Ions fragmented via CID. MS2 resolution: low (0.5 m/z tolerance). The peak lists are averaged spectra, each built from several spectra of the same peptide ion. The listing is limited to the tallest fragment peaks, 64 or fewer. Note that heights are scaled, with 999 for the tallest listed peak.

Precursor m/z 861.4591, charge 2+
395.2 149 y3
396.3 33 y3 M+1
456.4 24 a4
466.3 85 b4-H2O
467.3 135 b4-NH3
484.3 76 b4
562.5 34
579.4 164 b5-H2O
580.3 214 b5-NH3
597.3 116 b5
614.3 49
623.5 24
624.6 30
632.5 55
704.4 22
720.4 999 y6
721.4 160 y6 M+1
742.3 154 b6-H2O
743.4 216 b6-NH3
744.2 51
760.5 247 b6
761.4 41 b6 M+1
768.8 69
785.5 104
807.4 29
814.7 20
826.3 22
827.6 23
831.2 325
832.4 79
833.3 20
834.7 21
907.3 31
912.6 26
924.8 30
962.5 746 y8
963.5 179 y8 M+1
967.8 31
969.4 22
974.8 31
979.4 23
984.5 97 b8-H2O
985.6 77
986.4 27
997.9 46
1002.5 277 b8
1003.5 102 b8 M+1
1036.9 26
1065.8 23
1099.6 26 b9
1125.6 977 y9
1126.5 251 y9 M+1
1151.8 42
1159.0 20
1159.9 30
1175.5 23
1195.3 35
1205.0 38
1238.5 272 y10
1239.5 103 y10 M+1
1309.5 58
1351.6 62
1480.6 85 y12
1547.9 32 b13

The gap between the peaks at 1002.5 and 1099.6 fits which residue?
Spacing 97.1 -> proline (P), residue mass 97.1.

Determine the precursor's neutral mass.
1720.904 Da. Working: subtract the proton mass 1.00728 from the m/z, then multiply by 2.

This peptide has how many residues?
Length: 14 residues.

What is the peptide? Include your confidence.
QIEILYIEPIDGYR
ID confidence: confident

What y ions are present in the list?
y3, y6, y8, y9, y10 and y12.